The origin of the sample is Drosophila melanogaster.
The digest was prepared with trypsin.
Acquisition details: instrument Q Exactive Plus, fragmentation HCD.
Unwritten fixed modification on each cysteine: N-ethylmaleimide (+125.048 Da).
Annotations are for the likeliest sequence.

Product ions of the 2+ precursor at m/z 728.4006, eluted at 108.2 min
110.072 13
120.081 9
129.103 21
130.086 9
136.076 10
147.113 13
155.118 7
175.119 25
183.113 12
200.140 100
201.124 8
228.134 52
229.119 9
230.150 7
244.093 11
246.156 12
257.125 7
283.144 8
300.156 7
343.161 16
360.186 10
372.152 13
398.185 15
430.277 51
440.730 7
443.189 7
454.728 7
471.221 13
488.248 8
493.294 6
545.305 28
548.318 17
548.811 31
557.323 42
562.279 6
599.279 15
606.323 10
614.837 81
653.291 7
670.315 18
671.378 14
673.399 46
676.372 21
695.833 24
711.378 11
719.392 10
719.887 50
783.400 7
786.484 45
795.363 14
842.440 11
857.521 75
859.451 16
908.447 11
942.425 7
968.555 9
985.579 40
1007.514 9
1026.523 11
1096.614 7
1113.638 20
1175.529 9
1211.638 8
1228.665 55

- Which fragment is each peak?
  m/z 175.119: y1
m/z 246.156: y2
m/z 430.277: y4
m/z 545.305: y5
m/z 673.399: y6
m/z 786.484: y7
m/z 857.521: y8
m/z 985.579: y9
m/z 493.294: y9^2
m/z 1113.638: y10
m/z 557.323: y10^2
m/z 1228.665: y11
m/z 614.837: y11^2
m/z 671.378: y12^2
m/z 228.134: b2
m/z 343.161: b3
m/z 471.221: b4
m/z 599.279: b5
m/z 670.315: b6
m/z 783.400: b7
m/z 1026.523: b9
m/z 968.555: y9-NH3
m/z 1096.614: y10-NH3
m/z 548.318: y10-H2O^2
m/z 548.811: y10-NH3^2
m/z 1211.638: y11-NH3
m/z 606.323: y11-NH3^2
m/z 653.291: b6-NH3
m/z 200.140: a2
m/z 719.392: prec-H2O^2
m/z 719.887: prec-NH3^2
m/z 201.124: int(ID-CO)
m/z 229.119: int(ID)
m/z 244.093: int(DQ)
m/z 257.125: int(QQ)
m/z 300.156: int(DAI)
m/z 372.152: int(DQQ)
m/z 443.189: int(DQQA)

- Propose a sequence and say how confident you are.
  1. NIDQQAIKDAIAR: very high

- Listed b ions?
  b2, b3, b4, b5, b6, b7 and b9.